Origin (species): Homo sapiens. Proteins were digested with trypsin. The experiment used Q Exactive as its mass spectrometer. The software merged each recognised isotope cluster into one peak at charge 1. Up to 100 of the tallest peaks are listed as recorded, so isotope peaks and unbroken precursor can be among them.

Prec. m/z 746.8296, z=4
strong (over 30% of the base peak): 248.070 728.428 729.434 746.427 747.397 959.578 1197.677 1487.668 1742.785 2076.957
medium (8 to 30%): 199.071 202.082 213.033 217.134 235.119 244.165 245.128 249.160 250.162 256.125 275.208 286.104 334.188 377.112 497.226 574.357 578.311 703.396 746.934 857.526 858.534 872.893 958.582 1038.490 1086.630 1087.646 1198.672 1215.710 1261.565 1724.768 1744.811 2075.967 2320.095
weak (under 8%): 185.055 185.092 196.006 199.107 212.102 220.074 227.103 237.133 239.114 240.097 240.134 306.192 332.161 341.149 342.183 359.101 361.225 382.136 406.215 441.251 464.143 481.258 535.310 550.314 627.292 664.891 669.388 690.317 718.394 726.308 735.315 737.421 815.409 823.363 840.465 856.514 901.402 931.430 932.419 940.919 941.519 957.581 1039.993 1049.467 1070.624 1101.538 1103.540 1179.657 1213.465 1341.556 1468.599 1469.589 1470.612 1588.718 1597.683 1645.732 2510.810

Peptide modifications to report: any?
Yes, it carries carbamidomethylation on C2, carbamidomethylation on C17 and carbamidomethylation on C18.

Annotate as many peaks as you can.
275.208 = y2, 574.357 = y5, 703.396 = y6, 840.465 = y7, 941.519 = y8, 1101.538 = y9, 1261.565 = y10, 1487.668 = y12, 1588.718 = y13, 1645.732 = y14, 823.363 = y14^2, 1742.785 = y15, 627.292 = y16^3, 2075.967 = y18, 1038.490 = y18^2, 2320.095 = y20, 248.070 = b2, 377.112 = b3, 464.143 = b4, 1470.612 = y12-NH3, 1724.768 = y15-H2O, 931.430 = y16-H2O^2, 359.101 = b3-H2O, 220.074 = a2, 332.161 = int(SPF), 334.188 = int(PVH), 342.183 = int(PFP), 441.251 = int(PFPV), 481.258 = int(FPVH), 578.311 = int(PFPVH)

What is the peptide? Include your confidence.
  SC(cam)ESNSPFPVHPGTPEC(cam)C(cam)THEGLEKK - 0.99

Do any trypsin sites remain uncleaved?
The count is 1, after K25.

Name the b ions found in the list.
b2, b3 and b4.

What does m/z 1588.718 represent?
m/z: 1588.718 | Ion: y13 | Description: the last 13 residues (TPECCTHEGLEKK), charge 1+

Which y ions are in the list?
y2, y5, y6, y7, y8, y9, y10, y12, y13, y14, y15, y16, y18 and y20.